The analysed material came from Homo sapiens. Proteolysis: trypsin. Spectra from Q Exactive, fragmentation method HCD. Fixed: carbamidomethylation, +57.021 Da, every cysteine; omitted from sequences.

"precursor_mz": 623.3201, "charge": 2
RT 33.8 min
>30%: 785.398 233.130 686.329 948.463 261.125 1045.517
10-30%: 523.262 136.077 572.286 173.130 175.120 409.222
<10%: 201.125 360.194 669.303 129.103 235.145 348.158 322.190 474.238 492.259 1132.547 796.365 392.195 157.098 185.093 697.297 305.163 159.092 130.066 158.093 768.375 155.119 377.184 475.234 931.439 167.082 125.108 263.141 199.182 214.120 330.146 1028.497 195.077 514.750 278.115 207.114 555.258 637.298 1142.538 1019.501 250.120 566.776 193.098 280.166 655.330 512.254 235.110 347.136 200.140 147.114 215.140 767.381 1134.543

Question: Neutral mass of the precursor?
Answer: Neutral mass: 1244.626 Da; formula: (m/z − 1.00728) × 2.

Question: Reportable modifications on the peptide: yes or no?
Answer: No modification to report.

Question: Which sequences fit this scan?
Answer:
1. LSPYVNYSFR 0.99

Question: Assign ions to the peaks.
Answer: imm Y = 136.08 | internal SP-28 = 157.10 | y1-17 = 158.09 | internal SP-18 = 167.08 | a2 = 173.13 | y1 = 175.12 | internal SP = 185.09 | b2 = 201.13 | internal SF-28 = 207.11 | internal VN = 214.12 | internal PY-28 = 233.13 | internal SF = 235.11 | internal YV-28 = 235.15 | internal NY-28 = 250.12 | internal PY = 261.13 | internal YV = 263.14 | internal NY = 278.12 | b3-18 = 280.17 | y2-17 = 305.16 | y2 = 322.19 | internal SPY-18 = 330.15 | internal SPY = 348.16 | internal PYV = 360.19 | internal YVN = 377.18 | y3-17 = 392.20 | y3 = 409.22 | internal PYVN = 474.24 | y8-17^2 = 514.75 | y8^2 = 523.26 | y4-17 = 555.26 | y9^2 = 566.78 | y4 = 572.29 | internal PYVNY = 637.30 | y5-17 = 669.30 | y5 = 686.33 | y6-18 = 767.38 | y6-17 = 768.38 | y6 = 785.40 | y7-17 = 931.44 | y7 = 948.46 | y8-17 = 1028.50 | y8 = 1045.52 | y9 = 1132.55

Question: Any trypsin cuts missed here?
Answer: No site was missed.

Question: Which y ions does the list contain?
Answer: y1, y2, y3, y4, y5, y6, y7, y8 and y9.

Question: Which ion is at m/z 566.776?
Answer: It is y9^2 at m/z 566.776: the last 9 residues (SPYVNYSFR), charge 2+.